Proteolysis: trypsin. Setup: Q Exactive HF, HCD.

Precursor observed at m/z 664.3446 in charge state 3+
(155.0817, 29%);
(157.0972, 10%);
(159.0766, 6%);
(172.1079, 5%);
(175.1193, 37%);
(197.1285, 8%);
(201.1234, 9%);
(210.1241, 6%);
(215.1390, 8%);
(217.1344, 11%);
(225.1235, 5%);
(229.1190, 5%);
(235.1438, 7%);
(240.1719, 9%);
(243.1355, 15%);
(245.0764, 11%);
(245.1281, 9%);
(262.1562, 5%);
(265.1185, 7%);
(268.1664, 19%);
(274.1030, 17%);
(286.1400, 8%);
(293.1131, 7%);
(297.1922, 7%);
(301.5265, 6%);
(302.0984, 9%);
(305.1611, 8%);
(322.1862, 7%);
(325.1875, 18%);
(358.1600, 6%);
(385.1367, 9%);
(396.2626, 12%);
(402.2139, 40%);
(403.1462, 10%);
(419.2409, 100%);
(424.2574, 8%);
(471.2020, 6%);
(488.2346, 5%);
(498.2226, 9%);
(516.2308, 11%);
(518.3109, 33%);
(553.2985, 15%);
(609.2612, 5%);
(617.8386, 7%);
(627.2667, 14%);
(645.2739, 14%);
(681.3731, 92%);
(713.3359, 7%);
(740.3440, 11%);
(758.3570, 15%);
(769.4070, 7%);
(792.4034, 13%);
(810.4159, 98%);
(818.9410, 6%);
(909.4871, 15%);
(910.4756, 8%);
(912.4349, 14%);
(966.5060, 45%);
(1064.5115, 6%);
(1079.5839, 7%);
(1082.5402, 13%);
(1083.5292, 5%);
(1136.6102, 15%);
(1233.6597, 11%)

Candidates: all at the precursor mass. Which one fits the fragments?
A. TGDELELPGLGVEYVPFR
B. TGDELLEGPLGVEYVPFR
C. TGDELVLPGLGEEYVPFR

Answer: A

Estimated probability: 99%
Explained peaks:
155.0817: PG internal
157.0972: GV internal
159.0766: b2
175.1193: y1
197.1285: VP internal
201.1234: VE-28 internal
210.1241: y3^2
215.1390: EL-28 internal
217.1344: PF-28 internal
225.1235: EL-18 internal
229.1190: VE internal
243.1355: EL internal
245.0764: DE internal
245.1281: PF internal
265.1185: EY-28 internal
268.1664: LPG internal
274.1030: b3
286.1400: GVE internal
293.1131: EY internal
302.0984: GDE internal
305.1611: y2-17
322.1862: y2
325.1875: PGLG internal
358.1600: DEL internal
385.1367: b4-18
402.2139: y3-17
403.1462: b4
419.2409: y3
424.2574: PGLGV internal
488.2346: a5
498.2226: b5-18
516.2308: b5
518.3109: y4
553.2985: PGLGVE internal
627.2667: b6-18
645.2739: b6
681.3731: y5
740.3440: b7-18
758.3570: b7
792.4034: y6-18
810.4159: y6
909.4871: y7
912.4349: b9
966.5060: y8
1079.5839: y9
1082.5402: b11
1136.6102: y10
1233.6597: y11